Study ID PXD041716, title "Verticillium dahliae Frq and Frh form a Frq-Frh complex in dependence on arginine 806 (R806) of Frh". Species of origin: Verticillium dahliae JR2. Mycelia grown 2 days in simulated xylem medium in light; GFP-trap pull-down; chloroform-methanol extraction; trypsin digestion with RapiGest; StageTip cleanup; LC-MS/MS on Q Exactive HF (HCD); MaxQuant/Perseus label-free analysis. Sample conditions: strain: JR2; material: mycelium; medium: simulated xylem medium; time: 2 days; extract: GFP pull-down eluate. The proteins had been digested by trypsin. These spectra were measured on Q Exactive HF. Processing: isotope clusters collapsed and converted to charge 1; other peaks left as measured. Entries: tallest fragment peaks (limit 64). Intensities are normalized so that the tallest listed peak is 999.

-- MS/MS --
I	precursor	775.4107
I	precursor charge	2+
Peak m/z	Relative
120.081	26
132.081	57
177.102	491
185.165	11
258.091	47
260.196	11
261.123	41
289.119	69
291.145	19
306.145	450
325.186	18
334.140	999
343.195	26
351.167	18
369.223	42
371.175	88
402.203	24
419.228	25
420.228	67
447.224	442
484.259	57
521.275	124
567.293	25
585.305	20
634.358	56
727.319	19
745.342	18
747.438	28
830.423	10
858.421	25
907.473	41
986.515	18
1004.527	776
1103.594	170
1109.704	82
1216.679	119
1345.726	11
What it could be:
  [+57.0215]-FEIVPC[+57.0215]LLTC[+57.0215]LK | 0.90
Calculated monoisotopic mass: 1548.8044 Da
Backbone bonds with an ion: 10 of 11
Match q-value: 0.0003
Peak labels: 120.081 imm. F | 177.102 a1 | 258.091 int PC[+57.0215] | 260.196 y2 | 306.145 a2 | 334.140 b2 | 371.175 int PC[+57.0215]L | 419.228 a3 | 420.228 y3 | 447.224 b3 | 484.259 int PC[+57.0215]LL | 521.275 y4 | 585.305 int PC[+57.0215]LLT | 634.358 y5 | 745.342 int PC[+57.0215]LLTC[+57.0215] | 747.438 y6 | 907.473 y7 | 986.515 y8-H2O | 1004.527 y8 | 1103.594 y9 | 1216.679 y10 | 1345.726 y11